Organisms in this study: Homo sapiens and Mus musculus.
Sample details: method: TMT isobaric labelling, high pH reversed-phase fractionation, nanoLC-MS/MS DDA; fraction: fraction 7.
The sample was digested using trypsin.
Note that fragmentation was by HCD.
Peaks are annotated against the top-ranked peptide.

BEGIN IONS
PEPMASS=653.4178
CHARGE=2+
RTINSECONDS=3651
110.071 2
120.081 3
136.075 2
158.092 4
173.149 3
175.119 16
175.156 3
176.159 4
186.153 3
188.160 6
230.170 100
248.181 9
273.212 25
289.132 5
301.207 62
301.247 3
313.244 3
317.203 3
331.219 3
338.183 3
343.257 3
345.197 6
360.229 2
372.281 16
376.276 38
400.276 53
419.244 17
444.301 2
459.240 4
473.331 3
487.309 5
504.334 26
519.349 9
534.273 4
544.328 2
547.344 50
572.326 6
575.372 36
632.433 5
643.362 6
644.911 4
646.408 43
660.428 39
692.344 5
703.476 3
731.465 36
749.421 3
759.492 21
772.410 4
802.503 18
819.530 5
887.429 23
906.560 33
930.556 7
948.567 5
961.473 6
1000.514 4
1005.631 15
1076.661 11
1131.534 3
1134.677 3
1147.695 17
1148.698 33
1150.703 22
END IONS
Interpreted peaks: [(230.170, "tag ion"), (301.207, "b1"), (400.276, "b2"), (547.344, "b3"), (646.408, "y4"), (660.428, "b4"), (376.276, "y1"), (575.372, "y3"), (731.465, "b5"), (906.560, "y6"), (504.334, "y2"), (273.212, "a1"), (759.492, "y5"), (802.503, "b6"), (372.281, "a2"), (1005.631, "y7"), (519.349, "a3"), (930.556, "b7"), (632.433, "a4"), (487.309, "y2-NH3"), (644.911, "prec-NH3²⁺"), (120.081, "immonium F"), (703.476, "a5"), (360.229, "internal VFL")]
Candidate sequences: {"[TMT6plex]-AVFLAAQK[TMT6plex]": 0.99}
Mods: a TMT 6/10/11-plex tag on the N-terminus and a TMT 6/10/11-plex tag on K8; Monoisotopic mass: 1304.8222 Da; Precursor error: -0.9 ppm; Species: Mus musculus; Neutral mass: 1304.821 Da; Residues whose order the peaks leave open: none